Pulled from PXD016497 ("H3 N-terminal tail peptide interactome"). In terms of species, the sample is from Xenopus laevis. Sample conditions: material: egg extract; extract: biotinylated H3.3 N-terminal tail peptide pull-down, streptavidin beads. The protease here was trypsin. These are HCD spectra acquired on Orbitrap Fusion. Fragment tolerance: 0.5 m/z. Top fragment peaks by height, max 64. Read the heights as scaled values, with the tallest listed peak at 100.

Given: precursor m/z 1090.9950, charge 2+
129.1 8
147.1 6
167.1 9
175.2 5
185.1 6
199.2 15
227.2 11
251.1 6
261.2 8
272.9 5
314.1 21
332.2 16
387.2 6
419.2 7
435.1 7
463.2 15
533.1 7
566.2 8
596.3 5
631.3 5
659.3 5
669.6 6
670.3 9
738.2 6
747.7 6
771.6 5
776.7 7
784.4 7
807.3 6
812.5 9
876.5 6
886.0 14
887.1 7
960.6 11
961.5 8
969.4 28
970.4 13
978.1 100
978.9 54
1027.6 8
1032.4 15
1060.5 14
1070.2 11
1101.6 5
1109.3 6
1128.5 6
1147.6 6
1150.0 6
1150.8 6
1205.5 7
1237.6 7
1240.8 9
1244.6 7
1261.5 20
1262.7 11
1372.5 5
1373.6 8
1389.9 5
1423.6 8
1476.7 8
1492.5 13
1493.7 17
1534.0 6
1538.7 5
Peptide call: IIPSFMCQGGDFTNHNGTGGK 99%
PTMs: none
Elemental formula: C93H141N27O30S2
Calculated monoisotopic mass: 2179.9779 Da
Error: -1.1 ppm
Explained intensity: 41%
Bonds covered: 13 of 20
Assigned peaks: 129.1 -> y1-H2O, 147.1 -> y1, 199.2 -> a2, 227.2 -> b2, 261.2 -> y3, 419.2 -> y5, 533.1 -> y6, 631.3 -> y13²⁺, 670.3 -> y7, 784.4 -> y8, 812.5 -> y16²⁺, 886.0 -> y17²⁺, 978.1 -> y19²⁺, 1032.4 -> y10, 1147.6 -> y11, 1244.6 -> y13-NH3, 1261.5 -> y13, 1372.5 -> y14-NH3, 1492.5 -> y15, 1493.7 -> b14-H2O